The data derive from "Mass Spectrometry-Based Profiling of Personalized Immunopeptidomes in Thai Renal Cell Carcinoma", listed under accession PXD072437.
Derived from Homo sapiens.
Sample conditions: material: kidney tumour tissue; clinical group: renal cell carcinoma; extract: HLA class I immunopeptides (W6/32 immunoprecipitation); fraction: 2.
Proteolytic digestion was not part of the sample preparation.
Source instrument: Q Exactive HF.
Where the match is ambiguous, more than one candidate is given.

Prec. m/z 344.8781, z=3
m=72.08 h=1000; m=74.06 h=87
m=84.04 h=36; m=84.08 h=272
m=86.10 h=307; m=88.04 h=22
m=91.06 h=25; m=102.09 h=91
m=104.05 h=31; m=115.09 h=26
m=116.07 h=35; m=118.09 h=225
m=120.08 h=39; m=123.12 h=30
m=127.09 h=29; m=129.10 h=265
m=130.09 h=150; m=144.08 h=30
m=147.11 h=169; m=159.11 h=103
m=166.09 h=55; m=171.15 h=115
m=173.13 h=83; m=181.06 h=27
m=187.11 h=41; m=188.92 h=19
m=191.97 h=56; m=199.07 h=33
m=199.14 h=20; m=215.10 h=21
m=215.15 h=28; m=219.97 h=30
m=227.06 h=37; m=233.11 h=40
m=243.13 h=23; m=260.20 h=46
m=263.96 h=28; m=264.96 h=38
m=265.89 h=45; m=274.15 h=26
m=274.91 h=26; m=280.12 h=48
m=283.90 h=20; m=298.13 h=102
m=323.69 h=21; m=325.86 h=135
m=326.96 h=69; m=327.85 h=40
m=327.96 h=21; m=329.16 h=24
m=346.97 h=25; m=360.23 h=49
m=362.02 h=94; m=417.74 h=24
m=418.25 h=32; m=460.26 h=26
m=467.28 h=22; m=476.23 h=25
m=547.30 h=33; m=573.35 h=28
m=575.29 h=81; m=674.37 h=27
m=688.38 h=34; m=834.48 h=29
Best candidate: VVDGRFVLK (near certain, 99%)
Calculated monoisotopic mass: 1031.6128 Da
Bond coverage: 6 of 8
Observed mass: 1031.612 Da
Assigned peaks: 72.08 -> imm(V) | 74.06 -> y1++ | 84.08 -> imm(K-NH3) | 86.10 -> imm(L/I) | 88.04 -> imm(D) | 120.08 -> imm(F) | 129.10 -> y1-H2O | 130.09 -> y1-NH3 | 147.11 -> y1 | 171.15 -> a2 | 187.11 -> internal VD-CO | 199.14 -> b2 | 215.10 -> internal VD | 260.20 -> y2 | 329.16 -> internal DGR | 360.23 -> y6++ | 417.74 -> y7++ | 460.26 -> internal GRFV | 467.28 -> y8++ | 674.37 -> b6 | 834.48 -> y7